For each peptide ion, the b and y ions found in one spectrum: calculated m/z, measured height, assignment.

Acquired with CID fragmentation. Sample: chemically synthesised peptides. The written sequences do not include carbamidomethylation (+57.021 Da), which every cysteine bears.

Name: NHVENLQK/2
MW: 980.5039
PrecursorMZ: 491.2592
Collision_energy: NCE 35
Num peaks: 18
147.113 5 y1
240.614 2 b4²⁺
251.653 1 y4²⁺
252.109 54 b2
275.171 4 y2
316.174 2 y5²⁺
351.178 23 b3
354.177 3 b6²⁺
388.255 4 y3
418.206 3 b7²⁺
434.238 40 y7²⁺
480.220 14 b4
502.298 9 y4
594.263 8 b5
631.341 42 y5
707.347 12 b6
730.409 100 y6
835.406 19 b7

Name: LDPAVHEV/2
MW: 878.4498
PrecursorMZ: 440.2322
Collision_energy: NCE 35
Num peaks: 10
229.118 26 b2
326.171 100 b3
381.693 1 b7²⁺
383.690 3 y7²⁺
384.188 2 y3
483.256 1 y4
496.277 2 b5
554.293 1 y5
651.346 58 y6
766.373 1 y7

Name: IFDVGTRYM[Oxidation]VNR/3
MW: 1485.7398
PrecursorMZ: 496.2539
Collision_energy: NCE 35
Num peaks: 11
261.160 14 b2
376.187 8 b3
395.216 2 b7²⁺
427.719 1 y6²⁺
475.255 9 b4
476.748 2 b8²⁺
478.243 6 y7²⁺
506.753 34 y8²⁺
556.287 13 y9²⁺
613.801 100 y10²⁺
687.335 30 y11²⁺

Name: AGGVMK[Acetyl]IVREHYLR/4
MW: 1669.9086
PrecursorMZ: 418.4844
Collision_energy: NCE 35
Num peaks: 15
129.066 3 b2
186.087 1 b3
285.156 2 b4
399.731 3 b8²⁺
407.557 1 b11³⁺
437.238 1 y6²⁺
451.266 1 y3
462.927 41 y10³⁺
486.772 3 y7²⁺
495.950 8 y11³⁺
514.957 100 y12³⁺
533.964 99 y13³⁺
543.314 3 y8²⁺
628.367 2 y9²⁺
693.887 3 y10²⁺

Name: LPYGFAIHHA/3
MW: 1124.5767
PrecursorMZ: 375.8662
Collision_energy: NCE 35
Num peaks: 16
182.590 7 y3²⁺
211.144 6 b2
227.114 2 y2
239.132 4 y4²⁺
274.651 5 y5²⁺
348.185 2 y6²⁺
364.173 11 y3
431.229 2 b4
458.227 34 y8²⁺
477.257 7 y4
506.754 100 y9²⁺
518.772 6 b9²⁺
548.294 4 y5
578.297 4 b5
649.334 7 b6
752.384 3 y7

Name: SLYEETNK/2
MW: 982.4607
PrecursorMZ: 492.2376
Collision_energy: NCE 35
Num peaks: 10
201.123 23 b2
261.156 1 y2
362.203 3 y3
364.187 8 b3
392.180 17 y6²⁺
448.722 1 y7²⁺
620.289 17 y5
622.272 2 b5
723.320 1 b6
783.352 100 y6

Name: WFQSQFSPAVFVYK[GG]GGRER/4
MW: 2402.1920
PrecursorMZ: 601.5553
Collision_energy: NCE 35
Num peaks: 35
173.100 1 y4³⁺
287.656 1 y5²⁺
304.162 2 y2
327.174 1 y7³⁺
334.155 4 b2
408.725 1 y6²⁺
409.219 4 y9³⁺
442.242 7 y10³⁺
460.263 2 y3
462.214 4 b3
465.921 1 y11³⁺
490.257 7 y7²⁺
498.272 82 y12³⁺
517.284 3 y4
527.283 23 y13³⁺
539.791 19 y8²⁺
549.246 4 b4
574.306 14 y5
576.306 11 y14³⁺
613.325 38 y9²⁺
677.304 11 b5
690.689 8 y17³⁺
698.378 9 y11²⁺
700.687 2 b17³⁺
739.711 3 y18³⁺
743.701 2 b18³⁺
746.905 100 y12²⁺
790.421 21 y13²⁺
816.443 2 y6
824.373 12 b6
863.955 18 y14²⁺
911.405 5 b7
915.454 5 b14²⁺
972.476 1 b16²⁺
1079.495 2 b9

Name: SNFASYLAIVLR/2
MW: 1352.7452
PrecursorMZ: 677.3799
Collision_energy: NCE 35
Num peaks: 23
202.082 7 b2
288.203 42 y2
342.742 1 y6²⁺
349.151 33 b3
387.271 100 y3
420.188 23 b4
500.355 96 y4
503.308 3 y9²⁺
507.220 21 b5
571.393 90 y5
576.842 19 y10²⁺
633.864 7 y11²⁺
670.283 2 b6
684.477 51 y6
783.367 28 b7
847.540 45 y7
854.404 47 b8
934.572 82 y8
967.488 60 b9
1005.609 63 y9
1066.557 37 b10
1152.678 28 y10
1179.641 24 b11

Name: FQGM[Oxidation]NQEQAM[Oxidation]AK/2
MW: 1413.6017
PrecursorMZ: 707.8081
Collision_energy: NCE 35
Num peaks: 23
218.150 5 y2
276.134 31 b2
333.156 5 b3
365.185 15 y3
436.222 28 y4
468.216 3 y8²⁺
480.191 8 b4
541.734 3 y9²⁺
564.281 23 y5
570.245 25 y10²⁺
594.234 10 b5
634.274 16 y11²⁺
693.324 29 y6
722.293 5 b6
821.382 13 y7
851.335 9 b7
935.425 24 y8
979.394 9 b8
1050.431 6 b9
1082.460 7 y9
1139.482 100 y10
1197.466 6 b10
1268.503 7 b11

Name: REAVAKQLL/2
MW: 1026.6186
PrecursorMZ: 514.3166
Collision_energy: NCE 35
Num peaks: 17
245.186 14 y2
286.151 3 b2
328.198 5 b6²⁺
336.226 4 y6²⁺
357.188 5 b3
373.245 5 y3
392.227 41 b7²⁺
448.769 99 b8²⁺
456.257 28 b4
501.340 7 y4
527.294 42 b5
572.377 7 y5
655.389 100 b6
671.445 2 y6
742.482 2 y7
783.447 34 b7
871.525 1 y8

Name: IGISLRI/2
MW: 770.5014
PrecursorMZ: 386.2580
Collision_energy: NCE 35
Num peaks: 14
132.102 4 y1
171.113 22 b2
284.197 22 b3
288.203 6 y2
301.205 33 y5²⁺
320.711 15 b6²⁺
329.716 4 y6²⁺
371.229 11 b4
401.287 18 y3
484.313 2 b5
488.319 100 y4
601.403 54 y5
640.414 13 b6
658.425 62 y6

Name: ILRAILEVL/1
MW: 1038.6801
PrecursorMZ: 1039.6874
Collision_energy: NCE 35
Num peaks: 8
383.277 9 b3
454.314 5 b4
567.398 5 b5
680.482 12 b6
809.524 100 b7
813.519 8 y7
908.593 36 b8
926.603 81 y8